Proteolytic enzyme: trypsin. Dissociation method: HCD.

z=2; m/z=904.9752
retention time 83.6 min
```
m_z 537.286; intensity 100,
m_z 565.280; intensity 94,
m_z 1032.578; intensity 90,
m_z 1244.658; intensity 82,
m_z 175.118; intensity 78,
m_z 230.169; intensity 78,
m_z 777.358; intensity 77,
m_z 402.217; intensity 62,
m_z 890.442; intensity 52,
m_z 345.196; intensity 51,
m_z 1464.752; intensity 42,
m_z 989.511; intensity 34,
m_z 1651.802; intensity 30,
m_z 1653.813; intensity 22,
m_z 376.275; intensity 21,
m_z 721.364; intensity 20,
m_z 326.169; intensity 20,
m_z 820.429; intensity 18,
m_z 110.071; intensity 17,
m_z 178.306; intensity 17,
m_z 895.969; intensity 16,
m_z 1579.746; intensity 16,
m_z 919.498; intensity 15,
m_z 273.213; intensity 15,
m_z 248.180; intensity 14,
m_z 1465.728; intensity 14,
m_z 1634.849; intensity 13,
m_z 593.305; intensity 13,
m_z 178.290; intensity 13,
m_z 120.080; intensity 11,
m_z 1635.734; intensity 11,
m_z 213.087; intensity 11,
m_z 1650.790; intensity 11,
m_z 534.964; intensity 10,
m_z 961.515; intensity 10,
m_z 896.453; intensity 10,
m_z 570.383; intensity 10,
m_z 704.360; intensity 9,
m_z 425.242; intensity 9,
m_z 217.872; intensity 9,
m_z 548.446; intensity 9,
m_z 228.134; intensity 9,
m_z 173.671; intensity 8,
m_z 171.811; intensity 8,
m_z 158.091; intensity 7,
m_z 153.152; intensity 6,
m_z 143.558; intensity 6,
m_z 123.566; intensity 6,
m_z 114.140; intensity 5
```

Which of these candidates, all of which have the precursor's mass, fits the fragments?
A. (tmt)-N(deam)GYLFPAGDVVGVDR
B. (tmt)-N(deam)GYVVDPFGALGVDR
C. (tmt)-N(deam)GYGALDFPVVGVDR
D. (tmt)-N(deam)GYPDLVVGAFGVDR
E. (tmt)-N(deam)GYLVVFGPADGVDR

Answer: D ((tmt)-N(deam)GYPDLVVGAFGVDR).

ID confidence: very strong, 99%
Marked peaks:
537.29,a3
565.28,b3
1032.58,y10
1244.66,y12
175.12,y1
230.17,cleaved tag
777.36,b5
402.22,b2
890.44,b6
345.20,b1
1464.75,y14
989.51,b7
721.36,y7
326.17,int. PDL
820.43,y8
895.97,p-H2O++
919.50,y9
593.31,y5
120.08,imm. F
213.09,int. PD
961.52,a7
896.45,p-NH3++
704.36,y13++
228.13,int. VGA
158.09,y1-NH3